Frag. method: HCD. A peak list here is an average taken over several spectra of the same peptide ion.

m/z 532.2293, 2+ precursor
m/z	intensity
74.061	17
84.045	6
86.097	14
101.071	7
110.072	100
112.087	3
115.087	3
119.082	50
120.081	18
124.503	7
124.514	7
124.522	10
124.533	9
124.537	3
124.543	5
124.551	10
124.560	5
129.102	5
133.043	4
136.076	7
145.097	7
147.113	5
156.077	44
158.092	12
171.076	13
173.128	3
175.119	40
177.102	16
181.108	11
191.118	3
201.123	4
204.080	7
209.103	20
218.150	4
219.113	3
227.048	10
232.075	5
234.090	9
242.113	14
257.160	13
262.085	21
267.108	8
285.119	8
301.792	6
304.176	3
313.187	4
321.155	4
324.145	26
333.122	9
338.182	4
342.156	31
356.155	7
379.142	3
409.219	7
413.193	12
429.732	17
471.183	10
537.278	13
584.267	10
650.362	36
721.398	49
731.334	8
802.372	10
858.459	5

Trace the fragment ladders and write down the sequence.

In neutral form, the 2+ precursor at m/z 532.2293 has a mass of 1062.444 Da.

For the y series, read from the C-terminus and start from water plus a proton (19.018):
y1 156.077: +137.059 = H
y2 285.119: +129.042 = E
y3 356.155: +71.036 = A
y4 471.183: +115.028 = D
y5 584.267: +113.084 = L/I
y6 731.334: +147.067 = F
y7 802.372: +71.038 = A
Between the last y ion and the whole peptide (MH+): 261.08 = perhaps M(+15.99) + N (order unknown)

b ladder, read from the N-terminal end, beginning with a proton (1.007):
b2 262.085: +261.078 = perhaps M(+15.99) + N (order unknown)
b3 333.122: +71.037 = A

From these steps alone: (261.078 Da)AFLDAEH. Each L may be isoleucine.

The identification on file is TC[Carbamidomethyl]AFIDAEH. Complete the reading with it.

261.078: TC[Carbamidomethyl], 261.078 by calculation
Peptide mass: 1062.444 Da (calculated).

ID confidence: very strong
Peak identities: 110.072 (imm. H), 156.077 (y1), 262.085 (b2), 120.081 (imm. F), 74.061 (a1), 86.097 (imm. L/I), 584.267 (y5), 471.183 (y4), 802.372 (y7), 234.090 (a2), 333.122 (b3), 285.119 (y2), 267.108 (y2-18), 731.334 (y6), 356.155 (y3), 84.045 (imm. E-18), 133.043 (imm. C(cam)), 379.142 (internal-C[Carbamidomethyl]AF)